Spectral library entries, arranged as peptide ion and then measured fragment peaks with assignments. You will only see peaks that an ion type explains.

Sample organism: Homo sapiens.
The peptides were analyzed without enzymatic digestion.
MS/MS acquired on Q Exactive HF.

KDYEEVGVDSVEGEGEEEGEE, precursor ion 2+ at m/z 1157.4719
187.072	639	int(EG)
259.094	557	y2-H2O
316.113	556	y3-H2O
445.156	247	y4-H2O
463.167	222	y4
592.213	158	y5
665.280	393	b5
746.331	193	b6-H2O
760.269	264	y7-H2O
764.344	999	b6
778.277	237	y7
821.354	283	b7
920.432	798	b8
946.322	252	y9-H2O
964.346	410	y9
1035.465	512	b9
1093.378	260	y10
1221.564	501	b11
1350.615	851	b12
1536.641	576	b14
1722.766	309	b16
Confidence: high, 99%